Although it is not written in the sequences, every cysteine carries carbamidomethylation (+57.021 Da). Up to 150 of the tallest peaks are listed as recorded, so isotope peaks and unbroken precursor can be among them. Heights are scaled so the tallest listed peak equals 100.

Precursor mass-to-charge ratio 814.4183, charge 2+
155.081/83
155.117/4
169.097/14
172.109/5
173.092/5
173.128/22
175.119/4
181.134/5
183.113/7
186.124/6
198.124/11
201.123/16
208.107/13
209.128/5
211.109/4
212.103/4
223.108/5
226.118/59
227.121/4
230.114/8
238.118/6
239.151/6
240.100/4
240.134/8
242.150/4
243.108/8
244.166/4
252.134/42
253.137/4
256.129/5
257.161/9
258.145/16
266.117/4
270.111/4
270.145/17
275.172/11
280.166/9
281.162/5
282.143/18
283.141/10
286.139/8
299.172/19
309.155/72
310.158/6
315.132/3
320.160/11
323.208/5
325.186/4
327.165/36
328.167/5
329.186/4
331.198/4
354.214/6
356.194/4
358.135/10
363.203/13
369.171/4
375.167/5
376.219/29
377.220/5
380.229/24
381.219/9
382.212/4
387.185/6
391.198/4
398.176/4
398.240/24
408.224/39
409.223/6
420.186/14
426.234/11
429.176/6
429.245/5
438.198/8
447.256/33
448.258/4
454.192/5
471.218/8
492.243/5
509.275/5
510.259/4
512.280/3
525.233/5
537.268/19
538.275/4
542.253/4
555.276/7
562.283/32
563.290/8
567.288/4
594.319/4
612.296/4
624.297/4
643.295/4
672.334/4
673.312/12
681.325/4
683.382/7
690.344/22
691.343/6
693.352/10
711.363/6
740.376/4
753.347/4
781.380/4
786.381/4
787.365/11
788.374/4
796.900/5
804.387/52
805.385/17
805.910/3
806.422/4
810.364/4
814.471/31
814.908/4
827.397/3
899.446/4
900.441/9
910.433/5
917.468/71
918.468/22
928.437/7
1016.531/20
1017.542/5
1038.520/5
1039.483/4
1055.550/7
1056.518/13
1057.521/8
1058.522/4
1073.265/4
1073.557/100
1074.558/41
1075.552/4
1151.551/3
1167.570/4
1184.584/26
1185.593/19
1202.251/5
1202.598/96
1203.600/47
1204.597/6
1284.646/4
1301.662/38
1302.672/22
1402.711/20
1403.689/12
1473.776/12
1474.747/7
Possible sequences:
- GPATVEGVLNQDATQK (0.99)
Modified residues: none | Formula: C68H114N20O26 | Calculated mass: 1626.8213 Da | Mass error: +0.5 ppm | Species: Cupriavidus metallidurans | Order not fixed by the main ion series: G1-P2, Q15-K16
Ion assignments: 275.172 is y2, 376.219 is y3, 447.256 is y4, 562.283 is y5, 690.344 is y6, 804.387 is y7, 917.468 is y8, 1016.531 is y9, 1073.557 is y10, 1202.598 is y11, 1301.662 is y12, 1402.711 is y13, 155.081 is b2, 226.118 is b3, 327.165 is b4, 426.234 is b5, 555.276 is b6, 612.296 is b7, 711.363 is b8, 257.161 is y2-H2O, 258.145 is y2-NH3, 429.245 is y4-H2O, 672.334 is y6-H2O, 673.312 is y6-NH3, 786.381 is y7-H2O, 787.365 is y7-NH3, 900.441 is y8-NH3, 1055.550 is y10-H2O, 1184.584 is y11-H2O, 1284.646 is y12-NH3, 208.107 is b3-H2O, 309.155 is b4-H2O, 408.224 is b5-H2O, 537.268 is b6-H2O, 693.352 is b8-H2O, 198.124 is a3, 299.172 is a4, 398.240 is a5, 805.910 is precursor-NH3(2+), 169.097 is int(PA), 173.092 is int(AT), 173.128 is int(TV-CO), 183.113 is int(TV-H2O), 201.123 is int(TV), 212.103 is int(TQ-H2O), 230.114 is int(TQ), 243.108 is int(NQ), 252.134 is int(PAT-H2O), 270.145 is int(PAT), 286.139 is int(VEG), 315.132 is int(QDA), 356.194 is int(LNQ), 358.135 is int(NQD), 387.185 is int(TVEG), 429.176 is int(NQDA), 471.218 is int(LNQD), 227.121 is b3 isotope, 253.137 is int(PAT-H2O) isotope, 310.158 is b4-H2O isotope, 328.167 is b4 isotope, 377.220 is y3 isotope, 409.223 is b5-H2O isotope, 448.258 is y4 isotope, 538.275 is b6-H2O isotope, 563.290 is y5 isotope, 691.343 is y6 isotope, 788.374 is y7-NH3 isotope, 805.385 is y7 isotope, 918.468 is y8 isotope, 1017.542 is y9 isotope, 1074.558 is y10 isotope, 1075.552 is y10 2nd isotope, 1185.593 is y11-H2O isotope, 1203.600 is y11 isotope, 1204.597 is y11 2nd isotope, 1302.672 is y12 isotope

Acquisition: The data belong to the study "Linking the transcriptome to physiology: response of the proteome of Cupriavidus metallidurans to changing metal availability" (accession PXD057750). Source species: Cupriavidus metallidurans CH34. The sample: medium: Tris-buffered mineral salt medium with sodium gluconate. Enzyme used for proteolysis: trypsin. MS/MS on Orbitrap Exploris 480, fragmentation by HCD.